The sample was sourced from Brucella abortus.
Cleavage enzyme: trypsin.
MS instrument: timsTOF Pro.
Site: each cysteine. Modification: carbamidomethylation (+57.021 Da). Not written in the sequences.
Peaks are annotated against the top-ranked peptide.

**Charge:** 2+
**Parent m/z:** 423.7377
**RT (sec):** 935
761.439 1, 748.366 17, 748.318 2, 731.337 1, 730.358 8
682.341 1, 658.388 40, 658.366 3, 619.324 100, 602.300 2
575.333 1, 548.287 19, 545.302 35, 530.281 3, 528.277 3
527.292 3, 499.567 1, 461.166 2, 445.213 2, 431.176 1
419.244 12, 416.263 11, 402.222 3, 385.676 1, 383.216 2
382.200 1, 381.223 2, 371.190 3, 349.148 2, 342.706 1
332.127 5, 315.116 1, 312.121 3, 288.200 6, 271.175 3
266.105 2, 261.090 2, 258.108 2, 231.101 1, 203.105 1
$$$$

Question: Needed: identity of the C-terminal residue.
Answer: Arginine [R].

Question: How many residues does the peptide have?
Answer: Length: 7 residues.

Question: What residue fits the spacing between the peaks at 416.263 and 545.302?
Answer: Taking the difference yields 129.039, in agreement with glutamate (E), residue mass 129.043.

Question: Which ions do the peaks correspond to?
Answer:
288.20 → y_2 +IR
416.26 → y_3 +Q
545.30 → y_4 +E
658.39 → y_5 +I
271.18 → y_2-NH3
527.29 → y_4-H2O
528.28 → y_4-NH3
371.19 → int IEQ

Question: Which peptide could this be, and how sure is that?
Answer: STIEQIR
Posterior probability: 98%
Runners-up: none

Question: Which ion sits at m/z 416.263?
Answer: Identity of m/z 416.263: y_3 - the last 3 residues (QIR), charge 1+.

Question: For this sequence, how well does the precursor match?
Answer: m/z (calc) = 423.7376; error = +0.2 ppm.

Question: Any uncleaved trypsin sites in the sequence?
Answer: The peptide contains none.